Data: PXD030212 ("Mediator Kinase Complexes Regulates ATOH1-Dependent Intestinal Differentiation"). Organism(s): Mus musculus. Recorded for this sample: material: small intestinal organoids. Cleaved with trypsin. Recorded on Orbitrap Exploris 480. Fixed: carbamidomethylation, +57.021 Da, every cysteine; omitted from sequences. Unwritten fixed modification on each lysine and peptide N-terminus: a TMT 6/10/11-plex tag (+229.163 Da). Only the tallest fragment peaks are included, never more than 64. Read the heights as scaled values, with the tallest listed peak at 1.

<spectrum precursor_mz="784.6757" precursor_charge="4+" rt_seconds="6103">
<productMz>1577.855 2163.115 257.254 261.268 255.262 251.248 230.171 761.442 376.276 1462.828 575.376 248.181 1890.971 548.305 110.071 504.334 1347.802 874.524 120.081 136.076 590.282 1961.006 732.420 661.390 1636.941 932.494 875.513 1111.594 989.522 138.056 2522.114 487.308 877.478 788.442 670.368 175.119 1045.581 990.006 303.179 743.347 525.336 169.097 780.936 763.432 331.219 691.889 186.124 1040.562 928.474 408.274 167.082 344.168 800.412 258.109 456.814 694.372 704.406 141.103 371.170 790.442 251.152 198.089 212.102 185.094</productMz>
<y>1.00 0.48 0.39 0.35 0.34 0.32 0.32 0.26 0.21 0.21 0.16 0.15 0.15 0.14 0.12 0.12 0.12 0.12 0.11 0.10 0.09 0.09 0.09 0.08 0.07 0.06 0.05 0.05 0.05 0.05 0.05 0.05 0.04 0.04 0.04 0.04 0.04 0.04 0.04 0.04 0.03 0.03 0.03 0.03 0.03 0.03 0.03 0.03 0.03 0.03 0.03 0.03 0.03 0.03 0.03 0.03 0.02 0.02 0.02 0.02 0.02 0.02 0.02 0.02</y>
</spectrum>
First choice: NGFIQ(deam)SLKDDPSQ(deam)SANVLGEAQK (favoured, 80%); alternatively NGFIQ(deam)SLKDDPSQSAN(deam)VLGEAQK (outside chance, 15%)
Neutral mass: 3134.674 Da
Fragment annotation, taking the likeliest candidate: 1577.86 b10, 2163.12 b16, 230.17 tag ion, 761.44 y5, 376.28 y1, 1462.83 b9, 575.38 y3, 1890.97 b13, 548.31 b3, 504.33 y2, 1347.80 b8, 874.52 y6, 120.08 F immonium, 1961.01 b14-NH3, 661.39 b4, 989.52 b14^2, 487.31 y2-NH3, 877.48 b6, 167.08 PS-H2O internal, 258.11 GEA internal, 704.41 y4, 790.44 b5, 185.09 PS internal